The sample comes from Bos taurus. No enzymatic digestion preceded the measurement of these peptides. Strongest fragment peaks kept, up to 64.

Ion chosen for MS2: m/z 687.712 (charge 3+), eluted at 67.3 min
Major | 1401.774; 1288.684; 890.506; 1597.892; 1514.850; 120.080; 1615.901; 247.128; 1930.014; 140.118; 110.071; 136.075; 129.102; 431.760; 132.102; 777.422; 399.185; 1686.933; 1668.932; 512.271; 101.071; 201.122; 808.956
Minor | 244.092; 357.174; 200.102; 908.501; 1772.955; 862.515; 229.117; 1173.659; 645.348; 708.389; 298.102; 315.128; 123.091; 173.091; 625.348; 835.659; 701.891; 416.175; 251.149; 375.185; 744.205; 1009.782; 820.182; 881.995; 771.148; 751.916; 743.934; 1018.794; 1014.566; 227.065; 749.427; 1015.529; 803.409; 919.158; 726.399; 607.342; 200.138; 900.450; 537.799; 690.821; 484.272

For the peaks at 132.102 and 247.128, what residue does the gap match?
gap=115.026; residue=aspartate (D); residue mass=115.027

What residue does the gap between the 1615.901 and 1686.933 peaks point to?
The residue mass of alanine (A) is 71.037, which matches the gap of 71.032.

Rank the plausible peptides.
1. SKRELYIPSVDLLTAQDL, 0.99

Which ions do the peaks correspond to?
132.10 -> y1, 247.13 -> y2, 375.19 -> y3, 777.42 -> b6, 890.51 -> b7, 537.80 -> b9++, 1173.66 -> b10, 1288.68 -> b11, 1401.77 -> b12, 1514.85 -> b13, 1615.90 -> b14, 1686.93 -> b15, 1930.01 -> b17, 229.12 -> y2-H2O, 357.17 -> y3-H2O, 1597.89 -> b14-H2O, 1668.93 -> b15-H2O, 749.43 -> a6, 862.52 -> a7, 173.09 -> internal-TA, 200.10 -> internal-AQ, 244.09 -> internal-QD, 315.13 -> internal-AQD, 399.19 -> internal-PSVD, 416.18 -> internal-TAQD, 512.27 -> internal-PSVDL, 625.35 -> internal-PSVDLL, 101.07 -> imm Q, 136.08 -> imm Y

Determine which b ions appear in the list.
b6, b7, b9, b10, b11, b12, b13, b14, b15 and b17.

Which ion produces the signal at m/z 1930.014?
The ion observed at m/z 1930.014 is b17. It represents the first 17 residues (SKRELYIPSVDLLTAQD), charge 1+.

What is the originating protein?
Next to BRCA1 gene 1 protein (NBR1, A6QQS9), residues 542 to 559.